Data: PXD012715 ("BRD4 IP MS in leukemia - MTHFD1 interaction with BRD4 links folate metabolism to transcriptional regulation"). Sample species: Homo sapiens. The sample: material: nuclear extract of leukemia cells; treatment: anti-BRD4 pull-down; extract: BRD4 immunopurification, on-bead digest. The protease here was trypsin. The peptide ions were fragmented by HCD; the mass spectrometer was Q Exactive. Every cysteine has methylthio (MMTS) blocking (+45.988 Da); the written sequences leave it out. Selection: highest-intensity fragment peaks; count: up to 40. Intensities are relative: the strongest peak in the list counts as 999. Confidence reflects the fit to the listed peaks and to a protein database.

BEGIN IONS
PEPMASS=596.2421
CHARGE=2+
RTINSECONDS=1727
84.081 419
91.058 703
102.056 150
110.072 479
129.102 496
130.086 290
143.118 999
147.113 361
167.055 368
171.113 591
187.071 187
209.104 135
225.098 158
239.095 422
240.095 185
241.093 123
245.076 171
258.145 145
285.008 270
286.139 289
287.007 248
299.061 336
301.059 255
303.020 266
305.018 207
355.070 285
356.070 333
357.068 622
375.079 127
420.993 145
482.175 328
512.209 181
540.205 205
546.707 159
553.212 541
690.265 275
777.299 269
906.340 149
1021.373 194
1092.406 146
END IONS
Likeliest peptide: VADESHAGCEK - 0.99
Mods: only the fixed ones
Molecular formula: C46H74N14O19S2
Error: +0.0 ppm
Bonds covered: 8 of 10
Organism: Bos taurus
Order not shown by the fragments: G8-E10
Marked peaks:
imm(K-NH3)	84.081
imm(E)	102.056
imm(H)	110.072
y1-H2O	129.102
y1-NH3	130.086
a2	143.118
y1	147.113
b2	171.113
internal AD	187.071
internal HA	209.104
internal SH	225.098
internal DE	245.076
a3	258.145
b3	286.139
y4	482.175
y10++	546.707
y5	553.212
y6	690.265
y7	777.299
y8	906.340
y9	1021.373
y10	1092.406